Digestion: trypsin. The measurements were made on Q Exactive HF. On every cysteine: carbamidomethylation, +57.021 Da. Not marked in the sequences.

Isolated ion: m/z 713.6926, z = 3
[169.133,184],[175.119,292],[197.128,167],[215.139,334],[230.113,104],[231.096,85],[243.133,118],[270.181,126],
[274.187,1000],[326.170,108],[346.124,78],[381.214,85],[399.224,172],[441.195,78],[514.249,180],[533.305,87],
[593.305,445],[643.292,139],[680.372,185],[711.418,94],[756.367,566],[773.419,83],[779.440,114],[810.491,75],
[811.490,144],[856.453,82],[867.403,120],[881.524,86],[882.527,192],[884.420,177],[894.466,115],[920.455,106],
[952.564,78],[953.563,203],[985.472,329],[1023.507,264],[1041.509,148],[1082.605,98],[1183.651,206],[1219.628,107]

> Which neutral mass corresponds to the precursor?
Result 2138.056 Da; calc: (m/z − 1.00728) × 3.

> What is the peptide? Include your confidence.
- VGLEPSLTDEITQYGFDVR, probability 99%

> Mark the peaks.
175.119 → y1
197.128 → int. LT-18
215.139 → int. LT
230.113 → int. TQ
270.181 → b3
274.187 → y2
346.124 → int. TDE
381.214 → b4-18
399.224 → b4
514.249 → int. PSLTD
593.305 → y5
643.292 → int. PSLTDE
756.367 → y6
867.403 → y7-17
884.420 → y7
985.472 → y8
1023.507 → b10-18
1041.509 → b10
Another precursor seems to contribute: EITEAAVLLFYR, charge 2, m/z 712.89; its peaks: b2 243.133, y5 711.418, y6 810.491, y7 881.524, y8 952.564